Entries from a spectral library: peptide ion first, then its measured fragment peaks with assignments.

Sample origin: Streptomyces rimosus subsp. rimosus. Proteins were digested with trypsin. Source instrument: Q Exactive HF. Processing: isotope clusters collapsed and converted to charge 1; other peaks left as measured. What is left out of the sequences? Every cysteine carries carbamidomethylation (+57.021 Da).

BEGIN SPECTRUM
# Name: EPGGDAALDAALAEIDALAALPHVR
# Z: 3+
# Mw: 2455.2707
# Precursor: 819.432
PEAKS
  mass = 175.119, i = 23, annotation = y1
  mass = 181.097, i = 6
  mass = 185.129, i = 11, annotation = internal AL
  mass = 187.071, i = 7, annotation = internal DA
  mass = 187.108, i = 9
  mass = 191.087, i = 9
  mass = 197.128, i = 7
  mass = 201.087, i = 17, annotation = internal AE
  mass = 201.123, i = 6, annotation = internal LD-CO
  mass = 209.092, i = 11, annotation = b2-H2O
  mass = 215.140, i = 7
  mass = 219.149, i = 10
  mass = 229.118, i = 14, annotation = internal LD
  mass = 230.078, i = 19, annotation = internal GGD
  mass = 247.145, i = 8
  mass = 258.108, i = 11, annotation = internal DAA
  mass = 295.140, i = 6
  mass = 300.155, i = 16, annotation = internal ALD
  mass = 301.116, i = 7, annotation = internal GGDA
  mass = 314.173, i = 9, annotation = internal LAE
  mass = 340.151, i = 7
  mass = 371.193, i = 13, annotation = internal DAAL
  mass = 429.197, i = 13, annotation = internal AEID
  mass = 438.163, i = 56, annotation = b5-H2O
  mass = 442.227, i = 13
  mass = 491.275, i = 10, annotation = y4-NH3
  mass = 508.301, i = 100, annotation = y4
  mass = 509.201, i = 42, annotation = b6-H2O
  mass = 513.275, i = 7
  mass = 542.282, i = 7
  mass = 571.272, i = 8
  mass = 580.237, i = 25, annotation = b7-H2O
  mass = 621.386, i = 29, annotation = y5
  mass = 638.352, i = 7
  mass = 684.356, i = 10
  mass = 692.423, i = 66, annotation = y6
  mass = 693.322, i = 8, annotation = b8-H2O
  mass = 700.404, i = 19
  mass = 755.392, i = 10
  mass = 763.460, i = 97, annotation = y7
  mass = 766.413, i = 6
  mass = 865.476, i = 8
  mass = 876.545, i = 51, annotation = y8
  mass = 879.382, i = 9, annotation = b10-H2O
  mass = 897.391, i = 13, annotation = b10
  mass = 936.515, i = 16
  mass = 947.584, i = 38, annotation = y9
  mass = 950.422, i = 14, annotation = b11-H2O
  mass = 951.443, i = 7
  mass = 968.433, i = 68, annotation = b11
  mass = 983.510, i = 6
  mass = 1032.543, i = 9
  mass = 1062.611, i = 83, annotation = y10
  mass = 1064.590, i = 11
  mass = 1081.518, i = 47, annotation = b12
  mass = 1152.553, i = 28, annotation = b13
  mass = 1152.565, i = 15
  mass = 1168.619, i = 7
  mass = 1175.690, i = 39, annotation = y11
  mass = 1281.597, i = 24, annotation = b14
  mass = 1304.733, i = 37, annotation = y12
  mass = 1375.776, i = 40, annotation = y13
  mass = 1394.692, i = 7, annotation = b15
  mass = 1488.846, i = 11, annotation = y14
END SPECTRUM
Probability correct: 99%

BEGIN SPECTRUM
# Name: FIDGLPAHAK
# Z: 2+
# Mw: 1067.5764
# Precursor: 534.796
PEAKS
  mass = 74.061, i = 6
  mass = 84.045, i = 4
  mass = 84.082, i = 7, annotation = immonium K-NH3
  mass = 86.097, i = 100, annotation = immonium L/I
  mass = 101.072, i = 9
  mass = 102.056, i = 5
  mass = 110.072, i = 31, annotation = immonium H
  mass = 112.088, i = 10
  mass = 115.087, i = 9
  mass = 120.081, i = 62, annotation = immonium F
  mass = 129.066, i = 14
  mass = 129.103, i = 13, annotation = y1-H2O
  mass = 130.087, i = 5, annotation = y1-NH3
  mass = 136.076, i = 6
  mass = 141.066, i = 5
  mass = 141.103, i = 6, annotation = internal PA-CO
  mass = 143.118, i = 4
  mass = 147.113, i = 11, annotation = y1
  mass = 155.082, i = 7
  mass = 157.134, i = 4
  mass = 169.098, i = 9, annotation = internal PA
  mass = 173.129, i = 6
  mass = 175.120, i = 19
  mass = 183.150, i = 40, annotation = internal LP-CO
  mass = 186.088, i = 13
  mass = 201.124, i = 6, annotation = y2-NH3
  mass = 203.102, i = 5
  mass = 209.105, i = 6, annotation = internal AH
  mass = 211.145, i = 20, annotation = internal LP
  mass = 212.104, i = 5
  mass = 218.150, i = 4, annotation = y2
  mass = 229.132, i = 8
  mass = 233.165, i = 53, annotation = a2
  mass = 234.145, i = 5
  mass = 257.125, i = 7
  mass = 261.160, i = 8, annotation = b2
  mass = 272.173, i = 5
  mass = 282.181, i = 5, annotation = internal LPA
  mass = 283.141, i = 4
  mass = 286.141, i = 9, annotation = internal IDG
  mass = 306.157, i = 6, annotation = internal PAH
  mass = 308.136, i = 4
  mass = 355.209, i = 11, annotation = y3
  mass = 357.186, i = 4
  mass = 367.172, i = 5
  mass = 523.301, i = 31, annotation = y5
  mass = 591.291, i = 5
  mass = 616.347, i = 6
  mass = 659.313, i = 6
  mass = 662.327, i = 6
  mass = 680.347, i = 4
  mass = 693.407, i = 11, annotation = y7
  mass = 715.407, i = 7
  mass = 781.417, i = 5
  mass = 786.449, i = 5
  mass = 787.367, i = 8
  mass = 794.419, i = 5
  mass = 808.433, i = 34, annotation = y8
  mass = 812.429, i = 14
  mass = 830.412, i = 6
  mass = 858.409, i = 15
  mass = 868.413, i = 4
  mass = 883.497, i = 12
  mass = 940.487, i = 10
END SPECTRUM
Probability correct: 99%

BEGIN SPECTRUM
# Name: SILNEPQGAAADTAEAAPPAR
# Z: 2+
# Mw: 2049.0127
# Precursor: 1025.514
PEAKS
  mass = 173.129, i = 6, annotation = a2
  mass = 175.119, i = 5, annotation = y1
  mass = 191.081, i = 3
  mass = 201.124, i = 9, annotation = b2
  mass = 226.119, i = 5, annotation = internal PQ
  mass = 228.135, i = 7, annotation = internal LN
  mass = 232.141, i = 2
  mass = 244.093, i = 5, annotation = internal NE
  mass = 252.109, i = 3
  mass = 283.140, i = 3, annotation = internal PQG
  mass = 285.143, i = 2
  mass = 314.206, i = 3, annotation = b3
  mass = 333.189, i = 2
  mass = 340.150, i = 2
  mass = 343.208, i = 2, annotation = y3
  mass = 354.178, i = 3, annotation = internal PQGA
  mass = 357.177, i = 7, annotation = internal LNE
  mass = 384.168, i = 3
  mass = 423.235, i = 3, annotation = y4-NH3
  mass = 425.217, i = 2, annotation = internal PQGAA
  mass = 426.201, i = 2
  mass = 428.253, i = 4, annotation = b4
  mass = 440.262, i = 34, annotation = y4
  mass = 511.300, i = 5, annotation = y5
  mass = 512.283, i = 2
  mass = 519.255, i = 4
  mass = 522.257, i = 2
  mass = 557.297, i = 10, annotation = b5
  mass = 582.340, i = 5, annotation = y6
  mass = 611.276, i = 2
  mass = 705.354, i = 4
  mass = 711.381, i = 3, annotation = y7
  mass = 782.411, i = 3, annotation = b7
  mass = 883.465, i = 11, annotation = y9
  mass = 922.387, i = 4
  mass = 961.516, i = 3
  mass = 965.475, i = 2
  mass = 966.476, i = 5
  mass = 988.396, i = 2
  mass = 993.466, i = 3
  mass = 998.490, i = 9, annotation = y10
  mass = 1012.520, i = 2
  mass = 1054.489, i = 3
  mass = 1063.526, i = 46
  mass = 1069.527, i = 14, annotation = y11
  mass = 1140.568, i = 21, annotation = y12
  mass = 1211.603, i = 18, annotation = y13
  mass = 1250.620, i = 2
  mass = 1268.625, i = 19, annotation = b13
  mass = 1270.650, i = 2
  mass = 1324.648, i = 10
  mass = 1345.685, i = 2
  mass = 1379.661, i = 2, annotation = y15-NH3
  mass = 1396.693, i = 2, annotation = y15
  mass = 1476.712, i = 3, annotation = y16-NH3
  mass = 1476.728, i = 2
  mass = 1487.684, i = 3
  mass = 1488.712, i = 7
  mass = 1488.791, i = 9
  mass = 1493.737, i = 100, annotation = y16
  mass = 1601.741, i = 10
  mass = 1622.769, i = 2, annotation = y17
  mass = 1736.822, i = 3, annotation = y18
  mass = 1738.806, i = 8
END SPECTRUM
Probability correct: 99%

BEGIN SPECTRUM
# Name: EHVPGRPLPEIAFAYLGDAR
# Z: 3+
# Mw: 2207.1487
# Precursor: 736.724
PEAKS
  mass = 155.082, i = 2, annotation = internal PG
  mass = 175.119, i = 6, annotation = y1
  mass = 185.165, i = 4
  mass = 209.140, i = 2
  mass = 213.160, i = 2
  mass = 221.104, i = 5
  mass = 226.119, i = 2
  mass = 246.157, i = 22, annotation = y2
  mass = 249.099, i = 21, annotation = b2-H2O
  mass = 253.093, i = 3
  mass = 267.109, i = 36, annotation = b2
  mass = 311.182, i = 3, annotation = internal PGR
  mass = 320.172, i = 2
  mass = 342.203, i = 2
  mass = 348.167, i = 6, annotation = b3-H2O
  mass = 366.178, i = 21, annotation = b3
  mass = 418.205, i = 3, annotation = y4
  mass = 496.301, i = 4
  mass = 531.289, i = 4, annotation = y5
  mass = 543.290, i = 4
  mass = 609.385, i = 5
  mass = 672.330, i = 5
  mass = 694.354, i = 8, annotation = y6
  mass = 722.480, i = 2
  mass = 747.418, i = 5
  mass = 765.391, i = 10, annotation = y7
  mass = 773.406, i = 3, annotation = b7
  mass = 841.362, i = 2
  mass = 850.534, i = 4
  mass = 860.507, i = 3
  mass = 886.496, i = 3, annotation = b8
  mass = 912.463, i = 11, annotation = y8
  mass = 921.420, i = 3
  mass = 931.539, i = 5
  mass = 943.515, i = 5
  mass = 946.475, i = 4
  mass = 947.583, i = 4
  mass = 947.605, i = 3
  mass = 983.497, i = 8, annotation = y9
  mass = 998.508, i = 2
  mass = 1078.606, i = 2
  mass = 1094.578, i = 5, annotation = b10-H2O
  mass = 1096.579, i = 6, annotation = y10
  mass = 1112.589, i = 5, annotation = b10
  mass = 1129.591, i = 4
  mass = 1149.648, i = 3
  mass = 1170.492, i = 2
  mass = 1178.557, i = 2
  mass = 1207.660, i = 2, annotation = b11-H2O
  mass = 1249.594, i = 3
  mass = 1259.637, i = 4
  mass = 1278.701, i = 3, annotation = b12-H2O
  mass = 1296.710, i = 5, annotation = b12
  mass = 1322.677, i = 4, annotation = y12
  mass = 1378.638, i = 8
  mass = 1473.737, i = 3
  mass = 1514.797, i = 2
  mass = 1532.813, i = 7, annotation = y14
  mass = 1597.841, i = 12
  mass = 1696.909, i = 3
  mass = 1745.938, i = 2, annotation = y16
  mass = 1842.990, i = 100, annotation = y17
  mass = 1924.045, i = 2, annotation = y18-H2O
  mass = 1942.058, i = 29, annotation = y18
END SPECTRUM
Probability correct: 99%